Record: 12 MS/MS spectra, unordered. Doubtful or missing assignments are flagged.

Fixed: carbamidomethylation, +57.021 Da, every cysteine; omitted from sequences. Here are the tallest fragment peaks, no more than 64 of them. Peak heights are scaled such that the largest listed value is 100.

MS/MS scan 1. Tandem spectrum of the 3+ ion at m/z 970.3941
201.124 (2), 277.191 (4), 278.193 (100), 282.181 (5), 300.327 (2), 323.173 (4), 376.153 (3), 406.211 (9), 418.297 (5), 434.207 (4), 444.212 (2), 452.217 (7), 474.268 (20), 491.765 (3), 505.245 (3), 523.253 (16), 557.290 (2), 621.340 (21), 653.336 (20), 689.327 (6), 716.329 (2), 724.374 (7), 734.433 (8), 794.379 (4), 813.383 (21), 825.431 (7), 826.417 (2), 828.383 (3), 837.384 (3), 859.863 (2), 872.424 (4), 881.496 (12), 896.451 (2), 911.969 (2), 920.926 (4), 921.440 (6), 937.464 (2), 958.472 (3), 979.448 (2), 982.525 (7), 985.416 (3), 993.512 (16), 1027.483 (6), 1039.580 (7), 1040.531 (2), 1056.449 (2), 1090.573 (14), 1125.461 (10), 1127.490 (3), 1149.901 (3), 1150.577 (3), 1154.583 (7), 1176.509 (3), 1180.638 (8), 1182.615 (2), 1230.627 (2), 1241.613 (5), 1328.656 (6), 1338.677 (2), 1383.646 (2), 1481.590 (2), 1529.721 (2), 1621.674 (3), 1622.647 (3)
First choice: QGS[Phospho]RESTDGS[Phospho]TNSNSSDGTFIFPTTR
ID confidence: very low
Not ruled out: QGSRES[Phospho]TDGS[Phospho]TNSNSSDGTFIFPTTR, very low; QGS[Phospho]RES[Phospho]TDGSTNSNSSDGTFIFPTTR, very low; QGS[Phospho]REST[Phospho]DGSTNSNSSDGTFIFPTTR, very low
Same sequence; the site is what is uncertain.
Peak assignments (best match): 474.268 is y4 | 621.340 is y5 | 734.433 is y6 | 881.496 is y7 | 982.525 is y8 | 491.765 is y8++ | 1154.583 is y10 | 1241.613 is y11 | 1328.656 is y12 | 1529.721 is y14 | 813.383 is y15-H2O++ | 1127.490 is y21-H2O++

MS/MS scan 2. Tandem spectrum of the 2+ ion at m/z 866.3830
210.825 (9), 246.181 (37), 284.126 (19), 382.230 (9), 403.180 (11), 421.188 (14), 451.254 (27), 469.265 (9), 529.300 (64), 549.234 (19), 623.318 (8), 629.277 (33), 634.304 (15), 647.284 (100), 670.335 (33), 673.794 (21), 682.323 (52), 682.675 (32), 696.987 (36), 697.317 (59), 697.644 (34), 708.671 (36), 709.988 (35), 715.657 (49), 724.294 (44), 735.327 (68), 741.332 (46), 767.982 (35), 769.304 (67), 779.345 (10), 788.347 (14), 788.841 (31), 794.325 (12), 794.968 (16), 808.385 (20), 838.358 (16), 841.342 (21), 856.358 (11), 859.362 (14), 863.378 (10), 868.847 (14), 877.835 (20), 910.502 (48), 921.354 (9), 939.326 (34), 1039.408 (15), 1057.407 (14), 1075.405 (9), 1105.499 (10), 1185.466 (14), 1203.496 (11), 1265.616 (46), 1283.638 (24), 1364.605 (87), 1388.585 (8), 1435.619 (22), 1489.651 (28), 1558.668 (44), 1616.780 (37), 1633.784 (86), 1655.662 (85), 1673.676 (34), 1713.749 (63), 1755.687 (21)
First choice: ETGTEHS[Phospho]PGVQPADVK
ID confidence: moderate
Not ruled out: ETGT[Phospho]EHSPGVQPADVK, very low; ET[Phospho]GTEHSPGVQPADVK, very low
Same sequence; the site is what is uncertain.
Peak assignments (best match): 246.181 is y2 | 529.300 is y5 | 910.502 is y9 | 1075.405 is b10 | 623.318 is y12-H3PO4++ | 724.294 is b7-H3PO4 | 1057.407 is b10-H2O | 1105.499 is b11-H3PO4 | 1185.466 is b11-H2O | 1388.585 is b14-H3PO4

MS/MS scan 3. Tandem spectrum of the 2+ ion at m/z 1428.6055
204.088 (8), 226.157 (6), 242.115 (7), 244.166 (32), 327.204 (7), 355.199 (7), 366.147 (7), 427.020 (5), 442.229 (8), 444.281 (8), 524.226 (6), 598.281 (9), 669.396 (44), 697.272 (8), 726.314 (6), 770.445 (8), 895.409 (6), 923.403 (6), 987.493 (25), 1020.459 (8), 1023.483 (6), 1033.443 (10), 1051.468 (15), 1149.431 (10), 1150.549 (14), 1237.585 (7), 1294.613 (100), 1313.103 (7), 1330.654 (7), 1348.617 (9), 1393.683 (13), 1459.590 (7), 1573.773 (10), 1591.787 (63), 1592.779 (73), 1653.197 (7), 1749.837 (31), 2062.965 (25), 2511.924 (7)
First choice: TASIS[Phospho]SS[Phospho]PSEGTPTVGSYGCTPQSLPK
ID confidence: very low
Not ruled out: TAS[Phospho]ISSS[Phospho]PSEGTPTVGSYGCTPQSLPK, very low; TASISS[Phospho]S[Phospho]PSEGTPTVGSYGCTPQSLPK, very low; T[Phospho]ASISSS[Phospho]PSEGTPTVGSYGCTPQSLPK, very low
Same sequence; the site is what is uncertain.
Peak assignments (best match): 244.166 is y2 | 444.281 is y4 | 669.396 is y6 | 770.445 is y7 | 987.493 is y9 | 1150.549 is y10 | 1237.585 is y11 | 1294.613 is y12 | 1393.683 is y13 | 1591.787 is y15 | 1749.837 is y17 | 2062.965 is y20 | 226.157 is y2-H2O | 1573.773 is y15-H2O | 1023.483 is y20-NH3++ | 242.115 is b3-H2O | 355.199 is b4-H2O | 442.229 is b5-H3PO4 | 1592.779 is y15 isotope

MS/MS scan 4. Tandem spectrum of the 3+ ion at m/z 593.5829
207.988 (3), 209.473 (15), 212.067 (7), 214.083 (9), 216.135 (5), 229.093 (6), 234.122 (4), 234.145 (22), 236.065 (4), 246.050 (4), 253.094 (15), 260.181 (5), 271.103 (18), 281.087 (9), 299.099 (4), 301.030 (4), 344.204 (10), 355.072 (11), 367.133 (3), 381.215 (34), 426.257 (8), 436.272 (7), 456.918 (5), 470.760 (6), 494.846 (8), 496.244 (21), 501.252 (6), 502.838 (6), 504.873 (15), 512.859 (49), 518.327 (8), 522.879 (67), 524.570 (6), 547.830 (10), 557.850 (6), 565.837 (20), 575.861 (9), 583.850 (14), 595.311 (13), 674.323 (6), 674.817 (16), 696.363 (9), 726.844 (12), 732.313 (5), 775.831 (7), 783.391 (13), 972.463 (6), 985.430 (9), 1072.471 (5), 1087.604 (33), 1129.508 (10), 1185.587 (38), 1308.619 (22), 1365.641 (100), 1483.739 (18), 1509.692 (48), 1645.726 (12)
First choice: GNGSGGS[Phospho]RENSTVDFSK
ID confidence: high
Not ruled out: nothing close
Mods: phosphorylation on S7 | Monoisotopic mass: 1777.7268 Da | Precursor mass error: +0.0 ppm | Backbone bonds with an ion: 8 of 16
Peak assignments: 234.145 is y2 | 381.215 is y3 | 496.244 is y4 | 595.311 is y5 | 696.363 is y6 | 783.391 is y7 | 732.313 is y13++ | 775.831 is y14++ | 229.093 is b3 | 216.135 is y2-H2O | 1308.619 is y12-H3PO4 | 1365.641 is y13-H3PO4 | 726.844 is y14-H3PO4++ | 1509.692 is y15-H3PO4 | 212.067 is b3-NH3 | 299.099 is b4-NH3

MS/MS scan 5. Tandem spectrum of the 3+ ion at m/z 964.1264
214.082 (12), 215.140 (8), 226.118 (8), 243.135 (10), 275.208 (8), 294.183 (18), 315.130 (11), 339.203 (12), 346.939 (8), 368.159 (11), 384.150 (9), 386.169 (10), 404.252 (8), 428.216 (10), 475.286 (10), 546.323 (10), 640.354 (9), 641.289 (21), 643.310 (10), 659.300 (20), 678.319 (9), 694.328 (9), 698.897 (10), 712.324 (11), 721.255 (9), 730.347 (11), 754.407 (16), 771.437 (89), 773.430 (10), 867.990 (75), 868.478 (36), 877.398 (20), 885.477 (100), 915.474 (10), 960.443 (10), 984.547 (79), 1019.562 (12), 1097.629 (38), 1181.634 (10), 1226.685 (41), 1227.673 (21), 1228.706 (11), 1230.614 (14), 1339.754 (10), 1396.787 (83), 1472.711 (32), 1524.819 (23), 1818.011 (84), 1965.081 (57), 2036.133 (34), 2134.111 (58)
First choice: SSGTASS[Phospho]VAFT[Phospho]PLQGLEIVNPQAAEKK
ID confidence: low
Not ruled out: SSGTAS[Phospho]SVAFT[Phospho]PLQGLEIVNPQAAEKK, low; SS[Phospho]GTASSVAFT[Phospho]PLQGLEIVNPQAAEKK, very low
Same sequence; the site is what is uncertain.
Peak assignments (best match): 275.208 is y2 | 404.252 is y3 | 475.286 is y4 | 546.323 is y5 | 771.437 is y7 | 885.477 is y8 | 984.547 is y9 | 1097.629 is y10 | 1226.685 is y11 | 1339.754 is y12 | 1396.787 is y13 | 698.897 is y13++ | 1524.819 is y14 | 867.990 is y16++ | 2134.111 is y19 | 754.407 is y7-NH3 | 1818.011 is y17-H3PO4 | 1965.081 is y18-H3PO4 | 2036.133 is y19-H3PO4 | 1230.614 is y23-H3PO4++ | 214.082 is b3-H2O | 315.130 is b4-H2O | 386.169 is b5-H2O | 659.300 is b8-H3PO4 | 730.347 is b9-H3PO4 | 877.398 is b10-H3PO4 | 215.140 is int(LE-CO) | 226.118 is int(PQ) | 243.135 is int(LE) | 339.203 is int(PLQ) | 428.216 is int(QGLE)

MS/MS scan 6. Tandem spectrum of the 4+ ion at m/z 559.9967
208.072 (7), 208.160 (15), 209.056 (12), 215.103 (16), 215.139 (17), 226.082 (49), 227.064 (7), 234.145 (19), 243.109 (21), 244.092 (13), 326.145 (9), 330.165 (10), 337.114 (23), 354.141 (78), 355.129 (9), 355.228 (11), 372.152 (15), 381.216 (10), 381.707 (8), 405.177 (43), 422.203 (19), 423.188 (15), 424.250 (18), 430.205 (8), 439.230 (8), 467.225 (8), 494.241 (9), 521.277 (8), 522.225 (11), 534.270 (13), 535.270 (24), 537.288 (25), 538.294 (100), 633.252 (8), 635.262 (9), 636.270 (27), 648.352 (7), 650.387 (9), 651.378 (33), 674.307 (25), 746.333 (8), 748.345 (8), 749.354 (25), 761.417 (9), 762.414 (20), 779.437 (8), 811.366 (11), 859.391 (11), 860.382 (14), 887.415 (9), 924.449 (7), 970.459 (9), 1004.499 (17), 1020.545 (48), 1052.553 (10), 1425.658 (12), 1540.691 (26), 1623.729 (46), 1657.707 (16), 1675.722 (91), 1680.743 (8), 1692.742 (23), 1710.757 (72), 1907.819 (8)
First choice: TLDVS[Phospho]TDEEDKIHHSSESK
ID confidence: moderate
Not ruled out: TLDVST[Phospho]DEEDKIHHSSESK, very low
Same sequence; the site is what is uncertain.
Peak assignments (best match): 234.145 is y2 | 674.307 is y6 | 811.366 is y7 | 924.449 is y8 | 1052.553 is y9 | 1425.658 is y12 | 1540.691 is y13 | 1907.819 is y16 | 215.139 is b2 | 330.165 is b3 | 1623.729 is y14-H2O | 1710.757 is y15-H3PO4

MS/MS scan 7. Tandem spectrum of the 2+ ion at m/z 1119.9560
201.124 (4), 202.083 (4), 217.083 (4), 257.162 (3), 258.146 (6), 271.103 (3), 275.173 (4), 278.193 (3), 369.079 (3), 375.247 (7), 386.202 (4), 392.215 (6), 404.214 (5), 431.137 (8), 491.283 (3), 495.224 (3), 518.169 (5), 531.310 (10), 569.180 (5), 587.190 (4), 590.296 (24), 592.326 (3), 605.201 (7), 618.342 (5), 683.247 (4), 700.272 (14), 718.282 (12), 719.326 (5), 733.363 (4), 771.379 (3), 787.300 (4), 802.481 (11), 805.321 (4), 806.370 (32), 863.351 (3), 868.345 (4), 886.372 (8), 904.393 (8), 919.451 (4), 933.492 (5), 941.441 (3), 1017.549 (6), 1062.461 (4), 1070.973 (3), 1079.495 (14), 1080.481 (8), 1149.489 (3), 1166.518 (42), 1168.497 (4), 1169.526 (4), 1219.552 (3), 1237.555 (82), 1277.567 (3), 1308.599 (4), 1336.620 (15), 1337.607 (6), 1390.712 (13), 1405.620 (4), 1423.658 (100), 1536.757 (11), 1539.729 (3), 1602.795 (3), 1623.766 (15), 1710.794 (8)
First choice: SNS[Phospho]CSSISVASCISEWEQK
ID confidence: high
Not ruled out: S[Phospho]NSCSSISVASCISEWEQK, very low
Same sequence; the site is what is uncertain.
Mods: phosphorylation on S3 | Monoisotopic mass: 2237.8970 Da | Precursor mass error: +0.2 ppm | Backbone bonds with an ion: 16 of 18
Peak assignments (best match): 275.173 is y2 | 404.214 is y3 | 590.296 is y4 | 719.326 is y5 | 806.370 is y6 | 919.451 is y7 | 1079.495 is y8 | 1166.518 is y9 | 1237.555 is y10 | 1336.620 is y11 | 1423.658 is y12 | 1536.757 is y13 | 1623.766 is y14 | 1710.794 is y15 | 202.083 is b2 | 369.079 is b3 | 257.162 is y2-H2O | 258.146 is y2-NH3 | 386.202 is y3-H2O | 1149.489 is y9-NH3 | 1219.552 is y10-H2O | 271.103 is b3-H3PO4 | 431.137 is b4-H3PO4 | 518.169 is b5-H3PO4 | 605.201 is b6-H3PO4 | 718.282 is b7-H3PO4 | 805.321 is b8-H3PO4 | 904.393 is b9-H3PO4 | 1062.461 is b11-H3PO4 | 1070.973 is prec-H3PO4++ | 201.124 is int(SI) | 217.083 is int(SE)

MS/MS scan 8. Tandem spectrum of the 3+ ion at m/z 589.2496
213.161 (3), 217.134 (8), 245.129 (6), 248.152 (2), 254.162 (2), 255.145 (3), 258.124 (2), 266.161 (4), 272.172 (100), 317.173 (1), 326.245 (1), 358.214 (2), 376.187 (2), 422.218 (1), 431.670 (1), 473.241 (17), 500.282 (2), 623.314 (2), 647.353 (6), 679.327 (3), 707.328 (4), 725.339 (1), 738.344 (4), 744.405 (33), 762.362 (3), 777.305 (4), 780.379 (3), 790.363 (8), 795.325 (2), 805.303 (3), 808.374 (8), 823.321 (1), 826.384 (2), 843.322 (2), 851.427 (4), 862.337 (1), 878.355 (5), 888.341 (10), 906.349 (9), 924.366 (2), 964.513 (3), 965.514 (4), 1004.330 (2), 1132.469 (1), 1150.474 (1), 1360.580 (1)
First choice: HKS[Phospho]SSSFT[Phospho]PFIDPR
ID confidence: very low
Not ruled out: HKSS[Phospho]SSFT[Phospho]PFIDPR, very low; HKS[Phospho]SSS[Phospho]FTPFIDPR, very low; HKS[Phospho]SS[Phospho]SFTPFIDPR, very low
Same sequence; the site is what is uncertain.
Peak assignments (best match): 272.172 is y2 | 500.282 is y4 | 647.353 is y5 | 744.405 is y6 | 266.161 is b2 | 254.162 is y2-H2O | 255.145 is y2-NH3 | 248.152 is b2-H2O | 422.218 is b4-H3PO4 | 823.321 is b7-H2O | 924.366 is b8-H3PO4 | 1004.330 is b8-H2O | 217.134 is int(PF-CO) | 245.129 is int(PF) | 358.214 is int(PFI) | 376.187 is int(FID) | 473.241 is int(PFID)

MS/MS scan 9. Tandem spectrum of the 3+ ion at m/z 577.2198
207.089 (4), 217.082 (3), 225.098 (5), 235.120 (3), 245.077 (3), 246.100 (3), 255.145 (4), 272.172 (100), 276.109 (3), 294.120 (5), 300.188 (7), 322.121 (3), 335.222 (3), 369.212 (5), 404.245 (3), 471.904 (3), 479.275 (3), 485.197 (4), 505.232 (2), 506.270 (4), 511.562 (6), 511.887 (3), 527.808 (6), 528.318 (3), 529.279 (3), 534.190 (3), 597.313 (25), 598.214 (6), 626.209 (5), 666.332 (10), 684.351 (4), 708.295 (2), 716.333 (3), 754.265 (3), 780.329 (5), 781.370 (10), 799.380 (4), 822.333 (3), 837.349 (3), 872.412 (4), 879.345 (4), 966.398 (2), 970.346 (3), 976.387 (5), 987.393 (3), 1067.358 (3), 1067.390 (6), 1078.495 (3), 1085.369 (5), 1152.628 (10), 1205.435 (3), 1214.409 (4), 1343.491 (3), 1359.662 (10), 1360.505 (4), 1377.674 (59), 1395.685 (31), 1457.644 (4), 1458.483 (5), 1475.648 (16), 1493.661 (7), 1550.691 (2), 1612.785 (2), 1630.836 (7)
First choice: HSS[Phospho]PHQSEDEEDPR
ID confidence: high
Not ruled out: nothing close
Mods: phosphorylation on S3 | Monoisotopic mass: 1728.6377 Da | Precursor mass error: -0.1 ppm | Backbone bonds with an ion: 8 of 13
Peak assignments: 272.172 is y2 | 976.387 is y8 | 225.098 is b2 | 245.077 is b4++ | 626.209 is b5 | 754.265 is b6 | 970.346 is b8 | 1085.369 is b9 | 1214.409 is b10 | 1458.483 is b12 | 255.145 is y2-NH3 | 207.089 is b2-H2O | 294.120 is b3-H3PO4 | 987.393 is b9-H3PO4 | 1067.358 is b9-H2O | 1360.505 is b12-H3PO4 | 598.214 is a5

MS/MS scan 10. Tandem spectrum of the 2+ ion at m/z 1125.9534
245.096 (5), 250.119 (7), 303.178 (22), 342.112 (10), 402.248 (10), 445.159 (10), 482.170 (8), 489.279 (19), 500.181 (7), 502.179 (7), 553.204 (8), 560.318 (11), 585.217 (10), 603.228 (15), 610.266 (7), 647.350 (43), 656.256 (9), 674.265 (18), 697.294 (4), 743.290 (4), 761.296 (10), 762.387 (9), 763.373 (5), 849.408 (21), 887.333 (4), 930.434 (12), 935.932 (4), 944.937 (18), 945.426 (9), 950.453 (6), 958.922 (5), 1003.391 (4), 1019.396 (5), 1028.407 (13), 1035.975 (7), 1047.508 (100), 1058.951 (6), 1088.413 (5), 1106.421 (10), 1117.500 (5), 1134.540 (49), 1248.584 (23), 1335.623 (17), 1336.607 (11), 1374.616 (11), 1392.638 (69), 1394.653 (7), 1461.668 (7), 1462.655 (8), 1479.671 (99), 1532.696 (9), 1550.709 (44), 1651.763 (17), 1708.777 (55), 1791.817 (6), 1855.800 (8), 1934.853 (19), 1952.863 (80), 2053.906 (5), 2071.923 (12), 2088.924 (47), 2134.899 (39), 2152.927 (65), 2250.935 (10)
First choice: MS[Phospho]PM[Oxidation]GTASGSNSPTSDSASVQR
ID confidence: moderate
Not ruled out: M[Oxidation]S[Phospho]PMGTASGSNSPTSDSASVQR, very low
Same sequence; the site is what is uncertain.
Peak assignments (best match): 303.178 is y2 | 402.248 is y3 | 489.279 is y4 | 560.318 is y5 | 647.350 is y6 | 849.408 is y8 | 950.453 is y9 | 1047.508 is y10 | 1134.540 is y11 | 1248.584 is y12 | 1335.623 is y13 | 1392.638 is y14 | 1479.671 is y15 | 1550.709 is y16 | 1651.763 is y17 | 1708.777 is y18 | 1855.800 is y19 | 1952.863 is y20 | 1374.616 is y14-H2O | 1461.668 is y15-H2O | 1462.655 is y15-NH3 | 1532.696 is y16-H2O | 1791.817 is y19-CH4SO | 1934.853 is y20-H2O | 445.159 is b4-H3PO4 | 502.179 is b5-H3PO4 | 603.228 is b6-H3PO4 | 674.265 is b7-H3PO4 | 761.296 is b8-H3PO4 | 1019.396 is b11-H3PO4 | 1106.421 is b12-H3PO4 | 245.096 is int(PM[Oxidation])

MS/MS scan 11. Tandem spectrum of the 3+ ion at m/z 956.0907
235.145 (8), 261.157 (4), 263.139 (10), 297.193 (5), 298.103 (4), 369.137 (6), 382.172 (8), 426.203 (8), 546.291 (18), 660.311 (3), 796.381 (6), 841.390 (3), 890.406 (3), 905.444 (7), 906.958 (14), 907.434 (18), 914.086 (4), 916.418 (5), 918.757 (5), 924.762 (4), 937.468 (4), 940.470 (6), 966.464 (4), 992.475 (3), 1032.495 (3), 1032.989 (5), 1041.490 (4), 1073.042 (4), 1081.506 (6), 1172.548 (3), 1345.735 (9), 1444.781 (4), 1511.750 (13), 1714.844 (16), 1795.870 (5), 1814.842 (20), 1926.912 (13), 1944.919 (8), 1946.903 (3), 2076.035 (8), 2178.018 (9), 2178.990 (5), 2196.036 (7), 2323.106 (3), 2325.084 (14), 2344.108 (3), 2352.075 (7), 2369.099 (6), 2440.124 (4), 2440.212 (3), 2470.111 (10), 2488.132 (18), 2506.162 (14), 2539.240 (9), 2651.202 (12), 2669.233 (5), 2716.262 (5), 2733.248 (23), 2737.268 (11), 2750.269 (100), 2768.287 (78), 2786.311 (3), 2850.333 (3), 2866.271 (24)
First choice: VYYFNHITNASQWERPSGNS[Phospho]SSGGK
ID confidence: very low
Not ruled out: VYYFNHITNASQWERPSGNSSS[Phospho]GGK, very low; VYYFNHITNASQWERPSGNSS[Phospho]SGGK, very low; VYYFNHITNASQWERPS[Phospho]GNSSSGGK, very low
Same sequence; the site is what is uncertain.
Peak assignments (best match): 261.157 is y3 | 263.139 is b2 | 426.203 is b3 | 937.468 is b7 | 916.418 is y18-H3PO4++ | 1944.919 is y19-H3PO4 | 1041.490 is y20-H3PO4++ | 2196.036 is y21-H3PO4 | 2506.162 is y23-H3PO4 | 2669.233 is y24-H3PO4 | 235.145 is a2 | 2866.271 is prec

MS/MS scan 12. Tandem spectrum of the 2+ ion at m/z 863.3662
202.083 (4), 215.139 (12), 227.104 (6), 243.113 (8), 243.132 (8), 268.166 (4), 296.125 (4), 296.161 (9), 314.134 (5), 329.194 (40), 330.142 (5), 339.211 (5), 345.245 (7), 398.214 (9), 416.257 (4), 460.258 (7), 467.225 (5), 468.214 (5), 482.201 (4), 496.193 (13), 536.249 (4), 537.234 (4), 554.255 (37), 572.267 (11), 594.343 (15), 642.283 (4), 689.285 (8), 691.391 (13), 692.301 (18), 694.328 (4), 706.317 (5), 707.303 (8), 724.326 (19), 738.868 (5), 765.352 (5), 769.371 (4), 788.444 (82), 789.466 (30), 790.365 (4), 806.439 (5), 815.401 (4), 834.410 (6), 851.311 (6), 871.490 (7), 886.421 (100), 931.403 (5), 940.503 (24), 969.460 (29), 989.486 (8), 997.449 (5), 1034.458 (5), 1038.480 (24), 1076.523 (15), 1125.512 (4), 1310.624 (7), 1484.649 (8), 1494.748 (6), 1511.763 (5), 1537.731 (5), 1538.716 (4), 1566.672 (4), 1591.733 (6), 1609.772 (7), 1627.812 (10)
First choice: ELAGNSST[Phospho]PPPVS[Phospho]PGR
ID confidence: high
Not ruled out: nothing close
Mods: phosphorylation on T8 and phosphorylation on S13 | Monoisotopic mass: 1724.7172 Da | Precursor mass error: +0.4 ppm | Backbone bonds with an ion: 5 of 15
Peak assignments: 329.194 is y3 | 496.193 is y4 | 886.421 is y8 | 243.132 is b2 | 572.267 is b6 | 398.214 is y4-H3PO4 | 594.343 is y6-H3PO4 | 691.391 is y7-H3PO4 | 788.444 is y8-H3PO4 | 969.460 is y9-H3PO4 | 296.161 is b3-H2O | 467.225 is b5-H2O | 468.214 is b5-NH3 | 554.255 is b6-H2O | 642.283 is b7-NH3 | 215.139 is a2 | 202.083 is int(NS) | 330.142 is int(AGNS)

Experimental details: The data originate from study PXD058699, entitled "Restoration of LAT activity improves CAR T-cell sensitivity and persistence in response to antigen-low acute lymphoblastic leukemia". Material from Homo sapiens was analysed. Protein digestion was performed with trypsin. Instrument used: Q Exactive HF-X. The peak lists were processed by MaxQuant, which moves fragments of known charge to their 1+ m/z.